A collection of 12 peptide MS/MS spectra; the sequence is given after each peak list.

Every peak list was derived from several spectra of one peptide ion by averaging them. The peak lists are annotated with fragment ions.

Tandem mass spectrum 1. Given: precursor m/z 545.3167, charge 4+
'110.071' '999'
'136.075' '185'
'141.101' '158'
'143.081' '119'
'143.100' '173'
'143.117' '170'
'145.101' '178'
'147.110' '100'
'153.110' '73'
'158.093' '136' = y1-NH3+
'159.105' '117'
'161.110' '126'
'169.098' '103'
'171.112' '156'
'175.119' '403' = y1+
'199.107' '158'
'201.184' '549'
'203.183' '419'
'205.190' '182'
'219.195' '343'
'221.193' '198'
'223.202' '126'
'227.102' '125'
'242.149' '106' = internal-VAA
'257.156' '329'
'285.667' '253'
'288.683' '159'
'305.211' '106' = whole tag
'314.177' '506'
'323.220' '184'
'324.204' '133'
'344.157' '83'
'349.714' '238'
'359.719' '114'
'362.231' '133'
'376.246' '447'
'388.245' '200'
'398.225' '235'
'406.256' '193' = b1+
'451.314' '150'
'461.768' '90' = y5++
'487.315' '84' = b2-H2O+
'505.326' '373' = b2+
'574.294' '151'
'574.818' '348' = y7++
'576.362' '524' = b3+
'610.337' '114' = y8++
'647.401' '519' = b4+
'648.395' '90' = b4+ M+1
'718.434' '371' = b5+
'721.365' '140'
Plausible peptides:
  (itraq8)-TVAAAVAAAPENSNK(itraq8)R | 99%

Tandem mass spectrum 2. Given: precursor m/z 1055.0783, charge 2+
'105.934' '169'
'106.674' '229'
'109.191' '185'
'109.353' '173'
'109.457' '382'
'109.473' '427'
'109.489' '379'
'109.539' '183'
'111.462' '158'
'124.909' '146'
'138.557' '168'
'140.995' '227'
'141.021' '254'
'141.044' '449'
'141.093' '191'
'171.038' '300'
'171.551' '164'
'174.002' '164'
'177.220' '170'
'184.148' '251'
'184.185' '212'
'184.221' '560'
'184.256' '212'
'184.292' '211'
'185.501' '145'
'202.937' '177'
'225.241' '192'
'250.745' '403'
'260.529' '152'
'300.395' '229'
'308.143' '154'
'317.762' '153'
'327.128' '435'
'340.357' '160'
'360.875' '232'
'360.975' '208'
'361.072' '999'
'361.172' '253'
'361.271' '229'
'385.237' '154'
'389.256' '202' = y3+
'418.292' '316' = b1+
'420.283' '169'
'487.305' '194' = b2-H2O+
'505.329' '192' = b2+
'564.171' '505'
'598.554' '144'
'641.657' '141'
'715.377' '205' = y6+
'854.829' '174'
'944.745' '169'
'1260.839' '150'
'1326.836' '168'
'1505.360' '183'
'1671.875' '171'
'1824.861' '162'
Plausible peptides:
  (itraq8)-LSVGYTLDQIPNDITR | 90%

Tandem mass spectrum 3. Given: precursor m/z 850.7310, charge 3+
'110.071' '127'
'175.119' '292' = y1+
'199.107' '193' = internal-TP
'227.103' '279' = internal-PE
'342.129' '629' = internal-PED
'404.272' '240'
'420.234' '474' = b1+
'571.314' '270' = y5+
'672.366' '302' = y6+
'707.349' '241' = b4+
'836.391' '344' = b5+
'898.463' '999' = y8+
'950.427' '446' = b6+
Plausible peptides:
  (itraq8)-DASEENPEDFVDPETPLGER | 90%

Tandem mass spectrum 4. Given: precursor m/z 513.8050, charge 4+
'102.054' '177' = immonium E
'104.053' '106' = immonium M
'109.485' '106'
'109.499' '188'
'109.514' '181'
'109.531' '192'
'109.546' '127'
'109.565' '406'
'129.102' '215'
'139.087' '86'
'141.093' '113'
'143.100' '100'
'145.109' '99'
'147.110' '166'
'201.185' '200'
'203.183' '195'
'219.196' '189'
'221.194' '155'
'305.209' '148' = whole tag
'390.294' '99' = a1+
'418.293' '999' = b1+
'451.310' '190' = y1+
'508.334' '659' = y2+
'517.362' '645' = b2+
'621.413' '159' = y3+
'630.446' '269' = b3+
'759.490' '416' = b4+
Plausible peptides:
  (itraq8)-IVLEMAGVENALGK(itraq8) | 99%

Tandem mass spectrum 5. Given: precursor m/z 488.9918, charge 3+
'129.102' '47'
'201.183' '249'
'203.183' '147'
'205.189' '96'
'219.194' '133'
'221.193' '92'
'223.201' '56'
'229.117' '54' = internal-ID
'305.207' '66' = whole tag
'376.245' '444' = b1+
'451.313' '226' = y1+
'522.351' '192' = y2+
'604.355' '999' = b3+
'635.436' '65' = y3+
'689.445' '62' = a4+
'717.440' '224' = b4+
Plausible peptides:
  (itraq8)-AIDLILAK(itraq8) | 99%

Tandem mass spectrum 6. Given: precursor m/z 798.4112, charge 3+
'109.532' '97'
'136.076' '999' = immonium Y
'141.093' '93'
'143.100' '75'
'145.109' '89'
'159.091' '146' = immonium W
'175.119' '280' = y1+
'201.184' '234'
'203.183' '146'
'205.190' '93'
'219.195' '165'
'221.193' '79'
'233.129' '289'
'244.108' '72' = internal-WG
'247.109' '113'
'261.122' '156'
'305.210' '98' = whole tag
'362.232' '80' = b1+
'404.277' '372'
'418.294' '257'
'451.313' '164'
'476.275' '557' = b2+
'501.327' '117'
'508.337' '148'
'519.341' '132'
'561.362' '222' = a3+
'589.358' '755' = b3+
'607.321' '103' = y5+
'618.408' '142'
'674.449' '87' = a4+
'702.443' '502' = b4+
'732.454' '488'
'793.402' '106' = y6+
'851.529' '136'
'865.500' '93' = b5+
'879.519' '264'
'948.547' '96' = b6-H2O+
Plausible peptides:
  (itraq8)-GNLLYTAYGSAGQWGLFDR | 90%

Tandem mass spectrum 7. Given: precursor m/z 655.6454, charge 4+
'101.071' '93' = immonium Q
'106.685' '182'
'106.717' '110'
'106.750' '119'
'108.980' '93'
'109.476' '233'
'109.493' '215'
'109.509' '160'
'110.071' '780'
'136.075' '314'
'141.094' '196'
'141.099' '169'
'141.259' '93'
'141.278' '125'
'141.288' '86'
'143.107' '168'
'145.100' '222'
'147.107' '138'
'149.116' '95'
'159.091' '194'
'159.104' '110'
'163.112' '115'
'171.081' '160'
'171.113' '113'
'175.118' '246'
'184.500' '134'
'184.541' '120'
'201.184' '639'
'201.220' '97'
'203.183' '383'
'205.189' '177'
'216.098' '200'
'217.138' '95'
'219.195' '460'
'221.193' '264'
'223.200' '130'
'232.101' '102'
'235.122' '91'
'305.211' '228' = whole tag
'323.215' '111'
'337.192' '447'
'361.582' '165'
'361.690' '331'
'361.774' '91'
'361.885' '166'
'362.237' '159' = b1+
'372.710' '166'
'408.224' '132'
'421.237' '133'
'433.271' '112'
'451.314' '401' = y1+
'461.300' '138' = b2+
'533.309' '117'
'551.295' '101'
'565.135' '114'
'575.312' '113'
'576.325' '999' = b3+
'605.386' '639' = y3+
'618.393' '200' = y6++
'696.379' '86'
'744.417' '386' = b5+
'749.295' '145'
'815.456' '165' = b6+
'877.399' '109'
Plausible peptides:
  (itraq8)-GVDPAASQAVLAPTK(itraq8)PGK(itraq8) | 90%

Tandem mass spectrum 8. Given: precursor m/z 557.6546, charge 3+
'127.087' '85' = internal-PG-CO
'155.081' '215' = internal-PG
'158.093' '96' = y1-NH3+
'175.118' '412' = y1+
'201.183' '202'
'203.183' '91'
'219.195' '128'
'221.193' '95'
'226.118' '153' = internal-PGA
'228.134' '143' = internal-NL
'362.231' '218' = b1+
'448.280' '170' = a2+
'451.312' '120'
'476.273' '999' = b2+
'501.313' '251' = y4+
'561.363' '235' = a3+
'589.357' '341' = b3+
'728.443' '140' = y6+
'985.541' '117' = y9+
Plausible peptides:
  (itraq8)-GNLPGAENLVVQR | 99%

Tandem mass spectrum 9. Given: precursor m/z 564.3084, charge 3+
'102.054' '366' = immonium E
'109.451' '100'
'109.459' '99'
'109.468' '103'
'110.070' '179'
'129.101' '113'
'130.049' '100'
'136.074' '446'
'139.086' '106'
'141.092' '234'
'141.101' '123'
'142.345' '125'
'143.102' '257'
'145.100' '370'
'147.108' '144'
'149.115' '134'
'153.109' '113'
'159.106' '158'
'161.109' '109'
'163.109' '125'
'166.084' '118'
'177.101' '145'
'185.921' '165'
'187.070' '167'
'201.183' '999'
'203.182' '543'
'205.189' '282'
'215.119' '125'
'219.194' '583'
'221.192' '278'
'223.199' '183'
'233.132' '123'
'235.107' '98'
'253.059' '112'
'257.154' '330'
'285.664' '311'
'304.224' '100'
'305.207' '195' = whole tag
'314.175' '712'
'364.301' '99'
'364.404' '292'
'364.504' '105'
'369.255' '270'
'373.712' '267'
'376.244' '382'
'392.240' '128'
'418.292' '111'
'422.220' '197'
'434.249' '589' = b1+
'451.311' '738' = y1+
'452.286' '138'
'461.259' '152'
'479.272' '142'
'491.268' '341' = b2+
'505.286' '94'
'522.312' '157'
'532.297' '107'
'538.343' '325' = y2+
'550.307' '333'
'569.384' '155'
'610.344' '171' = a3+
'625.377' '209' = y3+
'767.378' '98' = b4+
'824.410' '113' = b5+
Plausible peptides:
  (itraq8)-EGFEGEISSK(itraq8) | 99%

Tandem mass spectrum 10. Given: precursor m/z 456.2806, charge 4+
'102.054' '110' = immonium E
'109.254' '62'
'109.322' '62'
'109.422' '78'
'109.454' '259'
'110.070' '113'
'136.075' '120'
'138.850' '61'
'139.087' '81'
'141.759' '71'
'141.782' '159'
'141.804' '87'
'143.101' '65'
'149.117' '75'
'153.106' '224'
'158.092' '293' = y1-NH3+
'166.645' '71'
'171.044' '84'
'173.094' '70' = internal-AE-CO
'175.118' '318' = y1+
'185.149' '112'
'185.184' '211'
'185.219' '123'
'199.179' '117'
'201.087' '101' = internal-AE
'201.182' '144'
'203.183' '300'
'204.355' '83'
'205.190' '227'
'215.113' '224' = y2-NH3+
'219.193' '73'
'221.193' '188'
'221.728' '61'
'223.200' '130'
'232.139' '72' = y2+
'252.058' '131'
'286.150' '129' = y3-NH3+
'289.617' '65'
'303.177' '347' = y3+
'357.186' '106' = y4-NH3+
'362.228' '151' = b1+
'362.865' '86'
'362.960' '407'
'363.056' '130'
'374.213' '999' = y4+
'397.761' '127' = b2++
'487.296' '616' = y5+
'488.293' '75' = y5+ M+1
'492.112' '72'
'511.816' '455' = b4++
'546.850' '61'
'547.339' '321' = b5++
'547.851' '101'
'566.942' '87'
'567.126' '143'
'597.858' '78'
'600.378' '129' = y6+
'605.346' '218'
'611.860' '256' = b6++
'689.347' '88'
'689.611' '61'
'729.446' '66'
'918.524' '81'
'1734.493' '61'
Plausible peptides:
  (itraq8)-GK(itraq8)DLAELIAAGR | 99%

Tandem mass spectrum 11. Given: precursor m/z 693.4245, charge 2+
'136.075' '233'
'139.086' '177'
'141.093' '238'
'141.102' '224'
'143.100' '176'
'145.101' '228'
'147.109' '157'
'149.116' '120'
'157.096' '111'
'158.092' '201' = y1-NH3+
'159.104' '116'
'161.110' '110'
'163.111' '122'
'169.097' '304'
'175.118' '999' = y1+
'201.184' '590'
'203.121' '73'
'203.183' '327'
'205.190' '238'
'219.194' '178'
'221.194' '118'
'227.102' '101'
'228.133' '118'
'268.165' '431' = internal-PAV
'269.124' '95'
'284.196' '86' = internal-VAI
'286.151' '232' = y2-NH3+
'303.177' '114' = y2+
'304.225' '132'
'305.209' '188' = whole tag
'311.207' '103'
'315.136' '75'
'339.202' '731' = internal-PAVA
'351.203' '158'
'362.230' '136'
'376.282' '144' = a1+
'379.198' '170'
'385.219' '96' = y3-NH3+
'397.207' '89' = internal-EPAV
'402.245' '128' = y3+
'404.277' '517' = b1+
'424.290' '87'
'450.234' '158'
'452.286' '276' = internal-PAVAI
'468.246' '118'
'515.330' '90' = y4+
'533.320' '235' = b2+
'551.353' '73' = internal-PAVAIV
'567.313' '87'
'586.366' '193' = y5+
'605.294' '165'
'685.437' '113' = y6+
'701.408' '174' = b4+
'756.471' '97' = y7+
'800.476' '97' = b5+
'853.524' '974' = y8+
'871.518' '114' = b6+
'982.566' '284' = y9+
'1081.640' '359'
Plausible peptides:
  (itraq8)-VEPAVAIVQR | 99%

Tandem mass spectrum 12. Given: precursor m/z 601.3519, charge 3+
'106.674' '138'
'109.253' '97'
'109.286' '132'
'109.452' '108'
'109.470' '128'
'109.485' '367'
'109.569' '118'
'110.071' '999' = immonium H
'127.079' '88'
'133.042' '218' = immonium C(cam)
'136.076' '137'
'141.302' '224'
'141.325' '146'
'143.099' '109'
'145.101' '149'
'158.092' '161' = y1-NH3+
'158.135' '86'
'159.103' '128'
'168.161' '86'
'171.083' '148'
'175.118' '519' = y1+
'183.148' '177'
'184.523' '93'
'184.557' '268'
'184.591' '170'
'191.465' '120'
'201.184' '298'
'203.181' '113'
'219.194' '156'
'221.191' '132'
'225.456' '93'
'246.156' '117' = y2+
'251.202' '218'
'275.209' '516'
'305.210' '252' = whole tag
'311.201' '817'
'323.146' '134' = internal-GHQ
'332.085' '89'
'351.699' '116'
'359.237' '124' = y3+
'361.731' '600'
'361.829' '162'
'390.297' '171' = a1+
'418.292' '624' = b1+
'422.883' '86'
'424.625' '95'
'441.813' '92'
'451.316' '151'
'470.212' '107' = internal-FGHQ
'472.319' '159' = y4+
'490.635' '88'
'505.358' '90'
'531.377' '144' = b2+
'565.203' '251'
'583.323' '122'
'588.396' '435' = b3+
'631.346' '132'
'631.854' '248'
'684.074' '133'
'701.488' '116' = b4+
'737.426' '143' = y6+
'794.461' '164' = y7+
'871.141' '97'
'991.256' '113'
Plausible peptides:
  (itraq8)-ILGIC(cam)FGHQIIAR | 99%

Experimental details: The sample is from Arabidopsis thaliana. Peptide fragmentation: HCD.